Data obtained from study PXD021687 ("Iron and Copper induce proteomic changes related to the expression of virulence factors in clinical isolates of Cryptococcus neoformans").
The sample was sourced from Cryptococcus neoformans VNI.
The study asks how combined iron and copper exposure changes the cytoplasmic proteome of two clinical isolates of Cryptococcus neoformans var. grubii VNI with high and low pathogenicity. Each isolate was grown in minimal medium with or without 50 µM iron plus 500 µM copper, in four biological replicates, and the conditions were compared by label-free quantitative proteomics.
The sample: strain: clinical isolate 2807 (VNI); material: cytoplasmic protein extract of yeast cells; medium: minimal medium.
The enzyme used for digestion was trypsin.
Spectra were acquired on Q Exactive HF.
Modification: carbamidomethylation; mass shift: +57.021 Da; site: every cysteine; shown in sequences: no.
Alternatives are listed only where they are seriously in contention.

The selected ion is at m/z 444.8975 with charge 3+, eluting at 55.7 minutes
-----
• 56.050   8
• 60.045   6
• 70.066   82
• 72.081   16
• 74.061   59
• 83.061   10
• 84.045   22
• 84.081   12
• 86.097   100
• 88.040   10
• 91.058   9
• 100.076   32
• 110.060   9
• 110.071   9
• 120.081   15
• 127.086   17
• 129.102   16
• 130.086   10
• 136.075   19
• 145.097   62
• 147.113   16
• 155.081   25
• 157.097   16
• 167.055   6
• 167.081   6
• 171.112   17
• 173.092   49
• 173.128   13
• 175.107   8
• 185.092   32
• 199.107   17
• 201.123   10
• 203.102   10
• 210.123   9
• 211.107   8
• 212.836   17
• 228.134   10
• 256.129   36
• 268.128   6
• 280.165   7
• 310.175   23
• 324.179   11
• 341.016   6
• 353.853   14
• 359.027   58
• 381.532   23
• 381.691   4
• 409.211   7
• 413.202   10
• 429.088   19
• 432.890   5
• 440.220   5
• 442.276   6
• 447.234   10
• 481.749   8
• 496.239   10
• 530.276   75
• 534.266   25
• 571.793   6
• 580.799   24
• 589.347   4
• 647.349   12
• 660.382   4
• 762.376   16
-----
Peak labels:
60.045,Imm-S
70.066,Imm-P
74.061,y1++
84.081,Imm-K-NH3
86.097,Imm-L/I
88.040,Imm-D
110.071,Imm-H
129.102,y1-H2O
130.086,y1-NH3
136.075,Imm-Y
145.097,a2
147.113,y1
155.081,b2-H2O
157.097,PS-CO internal
167.081,PS-H2O internal
171.112,TP-CO internal
173.092,b2
173.128,SI-CO internal
175.107,TT-CO internal
185.092,PS internal
199.107,TP internal
201.123,SI internal
203.102,TT internal
256.129,b3-H2O
310.175,y2
324.179,y5++
353.853,y9+++
381.691,y6++
413.202,PSID internal
447.234,y3
481.749,y8++
530.276,y9++
534.266,y4
571.793,y10-H2O++
580.799,y10++
647.349,y5
762.376,y6
ID: ATTPSIDLSHYK
How sure: almost certain, 99%
Elemental formula: C59H93N15O20
Theoretical neutral mass: 1331.6721 Da
Explained intensity: 71%
Protein match: ATP synthase subunit d, mitochondrial (CNAG_07487, J9VLM0)
Neutral mass: 1331.671 Da